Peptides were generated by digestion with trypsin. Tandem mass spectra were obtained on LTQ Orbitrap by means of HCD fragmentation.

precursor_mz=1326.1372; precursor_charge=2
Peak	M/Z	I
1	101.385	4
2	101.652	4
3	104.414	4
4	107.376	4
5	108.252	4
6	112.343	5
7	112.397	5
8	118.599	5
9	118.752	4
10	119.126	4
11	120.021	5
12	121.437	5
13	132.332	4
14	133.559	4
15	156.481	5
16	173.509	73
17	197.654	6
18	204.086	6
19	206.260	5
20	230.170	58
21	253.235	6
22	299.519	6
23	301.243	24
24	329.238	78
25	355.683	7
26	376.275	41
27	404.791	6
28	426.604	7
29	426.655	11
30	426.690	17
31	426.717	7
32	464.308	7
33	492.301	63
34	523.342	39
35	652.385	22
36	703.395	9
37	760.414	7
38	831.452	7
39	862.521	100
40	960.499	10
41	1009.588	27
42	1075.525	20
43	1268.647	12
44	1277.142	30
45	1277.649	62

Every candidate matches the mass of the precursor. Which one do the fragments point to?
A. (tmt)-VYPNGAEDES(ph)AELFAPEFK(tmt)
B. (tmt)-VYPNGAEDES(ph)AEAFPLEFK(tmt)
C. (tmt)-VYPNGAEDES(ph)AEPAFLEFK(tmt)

B: (tmt)-VYPNGAEDES(ph)AEAFPLEFK(tmt).

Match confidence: 0.99
Annotated peaks:
m/z 230.170: intact tag
m/z 301.243: a1
m/z 329.238: b1
m/z 376.275: y1
m/z 464.308: a2
m/z 492.301: b2
m/z 523.342: y2
m/z 652.385: y3
m/z 703.395: b4
m/z 760.414: b5
m/z 831.452: b6
m/z 862.521: y5
m/z 960.499: b7
m/z 1009.588: y6
m/z 1075.525: b8
m/z 1277.142: parent-H3PO4²⁺
m/z 1277.649: parent-H3PO4²⁺ M+1